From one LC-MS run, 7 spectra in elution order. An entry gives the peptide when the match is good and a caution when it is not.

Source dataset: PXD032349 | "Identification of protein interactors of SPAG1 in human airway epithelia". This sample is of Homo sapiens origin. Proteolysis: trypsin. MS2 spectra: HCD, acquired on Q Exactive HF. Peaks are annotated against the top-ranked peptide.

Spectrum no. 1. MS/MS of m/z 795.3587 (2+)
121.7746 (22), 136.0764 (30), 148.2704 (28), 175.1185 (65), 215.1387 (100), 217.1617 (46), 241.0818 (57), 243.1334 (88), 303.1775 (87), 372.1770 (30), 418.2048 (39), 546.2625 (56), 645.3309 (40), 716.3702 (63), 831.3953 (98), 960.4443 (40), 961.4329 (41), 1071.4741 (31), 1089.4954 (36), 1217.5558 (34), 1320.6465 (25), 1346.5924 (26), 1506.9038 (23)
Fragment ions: 175.1185 y1, 303.1775 y3, 418.2048 y4, 546.2625 y5, 645.3309 y6, 716.3702 y7, 831.3953 y8, 960.4443 y9, 1346.5924 y12, 243.1334 b2, 372.1770 b3, 1071.4741 y10-NH3, 215.1387 a2
Best candidate: LEEEQEDAVQDGAR selected as M+1
Conf.: near certain, 99%
Measured neutral mass: 1588.703 Da (M+1 peak)

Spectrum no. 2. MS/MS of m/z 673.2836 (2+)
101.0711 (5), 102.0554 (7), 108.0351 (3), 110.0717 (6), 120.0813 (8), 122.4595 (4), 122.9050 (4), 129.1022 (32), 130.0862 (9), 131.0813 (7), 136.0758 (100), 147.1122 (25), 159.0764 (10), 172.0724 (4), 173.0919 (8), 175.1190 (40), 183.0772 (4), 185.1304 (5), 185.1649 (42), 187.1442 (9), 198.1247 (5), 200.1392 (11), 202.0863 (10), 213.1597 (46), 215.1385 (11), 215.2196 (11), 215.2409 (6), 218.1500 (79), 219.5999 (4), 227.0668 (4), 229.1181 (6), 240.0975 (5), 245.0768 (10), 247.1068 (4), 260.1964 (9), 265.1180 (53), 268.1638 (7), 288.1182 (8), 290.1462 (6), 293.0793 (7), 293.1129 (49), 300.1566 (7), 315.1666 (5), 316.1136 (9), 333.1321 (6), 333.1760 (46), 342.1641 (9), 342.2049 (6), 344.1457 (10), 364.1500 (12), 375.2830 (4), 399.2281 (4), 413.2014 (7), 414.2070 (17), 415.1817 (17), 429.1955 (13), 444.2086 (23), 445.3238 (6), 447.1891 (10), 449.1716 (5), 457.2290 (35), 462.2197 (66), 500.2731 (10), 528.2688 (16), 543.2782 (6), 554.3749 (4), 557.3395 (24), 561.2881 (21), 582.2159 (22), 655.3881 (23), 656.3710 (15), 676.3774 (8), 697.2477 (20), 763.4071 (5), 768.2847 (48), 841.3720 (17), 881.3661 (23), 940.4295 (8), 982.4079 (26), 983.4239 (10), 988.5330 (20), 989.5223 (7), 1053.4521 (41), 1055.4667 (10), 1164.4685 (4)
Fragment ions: 175.1190 y1, 290.1462 y2, 582.2159 y4, 697.2477 y5, 768.2847 y6, 881.3661 y7, 982.4079 y8, 1053.4521 y9, 293.1129 b2, 364.1500 b3, 447.1891 b4-H2O, 265.1180 a2, 300.1566 internal IAD, 102.0554 imm. E, 136.0758 imm. Y
Best candidate: YEATIADM[Dioxidation]EDR
Conf.: very likely, 90%
Measured neutral mass: 1344.553 Da

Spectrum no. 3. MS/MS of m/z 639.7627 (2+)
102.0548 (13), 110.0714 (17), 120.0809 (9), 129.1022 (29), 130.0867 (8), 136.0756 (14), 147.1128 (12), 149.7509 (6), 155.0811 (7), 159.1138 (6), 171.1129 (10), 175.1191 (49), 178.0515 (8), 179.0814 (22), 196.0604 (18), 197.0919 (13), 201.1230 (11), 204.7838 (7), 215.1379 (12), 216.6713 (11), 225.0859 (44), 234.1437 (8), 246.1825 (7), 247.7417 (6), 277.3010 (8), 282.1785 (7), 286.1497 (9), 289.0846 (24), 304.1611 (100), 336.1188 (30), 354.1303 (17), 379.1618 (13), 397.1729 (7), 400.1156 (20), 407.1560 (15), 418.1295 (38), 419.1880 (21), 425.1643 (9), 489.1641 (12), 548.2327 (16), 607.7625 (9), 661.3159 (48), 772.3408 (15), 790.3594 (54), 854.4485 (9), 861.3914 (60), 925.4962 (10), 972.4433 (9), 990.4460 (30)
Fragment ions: 175.1191 y1, 304.1611 y2, 419.1880 y3, 548.2327 y4, 661.3159 y5, 790.3594 y6, 861.3914 y7, 990.4460 y8, 289.0846 b2, 418.1295 b3, 489.1641 b4, 286.1497 y2-H2O, 772.3408 y6-H2O, 400.1156 b3-H2O, 102.0548 imm. E
Best candidate: [Formyl]-EMEAELEDER
Conf.: very likely, 90%
Measured neutral mass: 1277.511 Da

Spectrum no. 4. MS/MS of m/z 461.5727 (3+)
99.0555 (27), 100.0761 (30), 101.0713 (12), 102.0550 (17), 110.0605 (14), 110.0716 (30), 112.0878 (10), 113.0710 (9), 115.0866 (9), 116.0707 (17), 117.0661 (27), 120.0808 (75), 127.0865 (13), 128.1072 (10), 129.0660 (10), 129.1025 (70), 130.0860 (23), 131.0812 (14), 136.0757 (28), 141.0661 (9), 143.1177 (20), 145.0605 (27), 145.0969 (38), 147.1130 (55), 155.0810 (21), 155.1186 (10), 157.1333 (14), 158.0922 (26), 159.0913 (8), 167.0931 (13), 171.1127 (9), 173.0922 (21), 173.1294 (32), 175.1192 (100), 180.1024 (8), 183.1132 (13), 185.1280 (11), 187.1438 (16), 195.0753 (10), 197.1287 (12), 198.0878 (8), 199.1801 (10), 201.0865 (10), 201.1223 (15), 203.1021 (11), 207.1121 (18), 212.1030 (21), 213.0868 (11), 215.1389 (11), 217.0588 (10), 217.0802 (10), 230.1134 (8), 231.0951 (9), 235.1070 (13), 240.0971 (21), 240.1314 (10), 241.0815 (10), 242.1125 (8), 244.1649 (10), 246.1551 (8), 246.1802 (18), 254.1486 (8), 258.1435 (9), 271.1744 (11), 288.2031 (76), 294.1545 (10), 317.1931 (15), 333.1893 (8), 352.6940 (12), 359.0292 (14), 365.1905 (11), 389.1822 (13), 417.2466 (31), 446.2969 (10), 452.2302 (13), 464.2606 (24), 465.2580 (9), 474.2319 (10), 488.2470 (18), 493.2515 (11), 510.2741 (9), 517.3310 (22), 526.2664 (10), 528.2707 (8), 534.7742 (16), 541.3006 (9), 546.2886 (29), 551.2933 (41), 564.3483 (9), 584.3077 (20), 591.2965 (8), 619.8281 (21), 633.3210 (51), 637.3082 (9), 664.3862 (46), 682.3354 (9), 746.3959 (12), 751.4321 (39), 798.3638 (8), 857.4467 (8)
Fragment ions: 175.1192 y1, 288.2031 y2, 417.2466 y3, 546.2886 y4, 633.3210 y5, 746.3959 y6, 534.7742 y8²⁺, 584.3077 y9²⁺, 619.8281 y10²⁺, 145.0605 b2, 637.3082 b6, 158.0922 y1-NH3, 271.1744 y2-NH3, 528.2707 y4-H2O, 365.1905 y6-NH3²⁺, 857.4467 y7-NH3, 526.2664 y8-NH3²⁺, 198.0878 b3-H2O, 117.0661 a2, 258.1435 internal SAV, 493.2515 internal AVH[Carbamidomethyl]Q, 101.0713 imm. Q, 102.0550 imm. E, 110.0716 imm. H, 112.0878 imm. R-NH3
Best candidate: GSAVH[Carbamidomethyl]QLSEELR
Conf.: likely, 70%
Other contenders: anything else, long shot, 30%
Measured neutral mass: 1381.696 Da

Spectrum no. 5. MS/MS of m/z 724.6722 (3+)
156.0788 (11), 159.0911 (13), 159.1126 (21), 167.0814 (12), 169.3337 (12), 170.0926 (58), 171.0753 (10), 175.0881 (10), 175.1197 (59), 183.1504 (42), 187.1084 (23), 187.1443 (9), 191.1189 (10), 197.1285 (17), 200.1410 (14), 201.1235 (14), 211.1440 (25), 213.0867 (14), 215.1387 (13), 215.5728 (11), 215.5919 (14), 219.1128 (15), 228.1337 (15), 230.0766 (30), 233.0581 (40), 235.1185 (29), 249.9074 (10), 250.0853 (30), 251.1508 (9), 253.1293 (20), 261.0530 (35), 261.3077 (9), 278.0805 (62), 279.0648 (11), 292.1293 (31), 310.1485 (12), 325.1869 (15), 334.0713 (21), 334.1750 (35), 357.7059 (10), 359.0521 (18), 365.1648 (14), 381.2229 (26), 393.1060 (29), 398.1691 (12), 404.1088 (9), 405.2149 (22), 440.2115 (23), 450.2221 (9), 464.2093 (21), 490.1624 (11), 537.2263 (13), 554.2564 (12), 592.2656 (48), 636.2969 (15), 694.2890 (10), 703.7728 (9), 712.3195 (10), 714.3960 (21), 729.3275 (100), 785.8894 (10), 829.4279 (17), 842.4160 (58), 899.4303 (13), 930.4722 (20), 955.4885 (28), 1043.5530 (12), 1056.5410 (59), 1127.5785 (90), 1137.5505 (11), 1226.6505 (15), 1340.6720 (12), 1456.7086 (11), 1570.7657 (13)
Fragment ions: 175.1197 y1, 464.2093 y4, 592.2656 y5, 729.3275 y6, 365.1648 y6²⁺, 842.4160 y7, 955.4885 y8, 1056.5410 y9, 1127.5785 y10, 1226.6505 y11, 1340.6720 y12, 278.0805 b2, 393.1060 b3, 490.1624 b4, 261.0530 b2-NH3, 250.0853 a2, 183.1504 internal PL-CO, 187.1443 internal TL-CO, 197.1285 internal TL-H2O, 200.1410 internal LN-CO, 211.1440 internal PL, 213.0867 internal DP, 215.1387 internal TL, 228.1337 internal LN, 230.0766 internal ND, 251.1508 internal LH, 279.0648 internal M[Dioxidation]D, 325.1869 internal PLN, 440.2115 internal DPLN, 554.2564 internal PLNDN
Best candidate: NM[Dioxidation]DPLNDNVATLLHQSSDR
Conf.: very likely, 90%
Measured neutral mass: 2170.995 Da

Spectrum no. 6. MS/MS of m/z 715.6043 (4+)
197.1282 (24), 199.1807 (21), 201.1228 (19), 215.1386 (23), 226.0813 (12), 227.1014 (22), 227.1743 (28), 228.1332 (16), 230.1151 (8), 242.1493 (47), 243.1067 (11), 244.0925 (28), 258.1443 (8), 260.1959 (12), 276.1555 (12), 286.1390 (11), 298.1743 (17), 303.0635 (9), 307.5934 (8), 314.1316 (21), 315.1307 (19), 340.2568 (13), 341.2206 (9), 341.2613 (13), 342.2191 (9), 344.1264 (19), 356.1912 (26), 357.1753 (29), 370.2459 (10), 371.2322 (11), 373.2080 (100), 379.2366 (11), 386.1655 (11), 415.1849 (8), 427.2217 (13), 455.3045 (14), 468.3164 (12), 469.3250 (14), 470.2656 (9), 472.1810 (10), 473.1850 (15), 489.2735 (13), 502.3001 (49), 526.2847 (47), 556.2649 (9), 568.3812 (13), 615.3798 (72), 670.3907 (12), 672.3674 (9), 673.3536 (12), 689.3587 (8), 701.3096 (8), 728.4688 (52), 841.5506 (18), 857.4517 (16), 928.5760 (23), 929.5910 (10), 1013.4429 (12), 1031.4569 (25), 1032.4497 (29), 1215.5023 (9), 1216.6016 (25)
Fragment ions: 260.1959 y2, 502.3001 y4, 615.3798 y5, 728.4688 y6, 841.5506 y7, 928.5760 y8, 242.1493 b3, 357.1753 b4, 556.2649 b6, 370.2459 y3-H2O, 371.2322 y3-NH3, 286.1390 internal VAD, 315.1307 internal ADQ, 340.2568 internal LLL, 356.1912 internal LNQ, 386.1655 internal ADQA
Best candidate: AVADQATQNNSSHGSPDSYSLLLNQLK selected as M+1
Conf.: very likely, 85%
Other contenders: anything else, long shot, 15%
Measured neutral mass: 2858.388 Da (M+1 peak)

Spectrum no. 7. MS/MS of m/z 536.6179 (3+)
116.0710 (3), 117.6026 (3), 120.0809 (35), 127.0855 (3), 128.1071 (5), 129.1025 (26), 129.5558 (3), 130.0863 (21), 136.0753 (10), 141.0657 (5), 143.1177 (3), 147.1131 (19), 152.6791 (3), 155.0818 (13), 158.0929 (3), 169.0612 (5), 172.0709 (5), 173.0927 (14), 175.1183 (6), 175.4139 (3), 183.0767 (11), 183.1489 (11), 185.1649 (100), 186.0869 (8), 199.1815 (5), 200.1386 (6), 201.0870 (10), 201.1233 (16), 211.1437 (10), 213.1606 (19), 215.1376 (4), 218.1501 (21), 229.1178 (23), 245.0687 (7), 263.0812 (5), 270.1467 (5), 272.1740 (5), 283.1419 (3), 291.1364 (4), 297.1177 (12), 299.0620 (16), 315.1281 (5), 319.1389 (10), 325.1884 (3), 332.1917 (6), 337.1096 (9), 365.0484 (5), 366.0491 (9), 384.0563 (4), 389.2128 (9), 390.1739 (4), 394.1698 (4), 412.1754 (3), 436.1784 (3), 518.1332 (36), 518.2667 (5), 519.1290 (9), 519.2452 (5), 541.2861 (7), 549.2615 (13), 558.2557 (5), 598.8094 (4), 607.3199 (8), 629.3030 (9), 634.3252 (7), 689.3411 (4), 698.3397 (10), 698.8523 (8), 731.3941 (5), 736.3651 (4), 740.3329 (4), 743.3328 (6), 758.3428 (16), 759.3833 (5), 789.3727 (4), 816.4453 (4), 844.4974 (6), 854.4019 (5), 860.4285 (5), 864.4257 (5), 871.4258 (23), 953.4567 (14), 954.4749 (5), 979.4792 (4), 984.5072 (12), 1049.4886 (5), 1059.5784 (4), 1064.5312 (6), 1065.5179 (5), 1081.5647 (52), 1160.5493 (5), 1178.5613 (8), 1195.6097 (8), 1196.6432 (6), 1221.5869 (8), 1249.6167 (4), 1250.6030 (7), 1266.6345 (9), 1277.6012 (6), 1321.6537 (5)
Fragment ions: no ion series assigned
Best candidate: no reliable match
Measured neutral mass: 1606.832 Da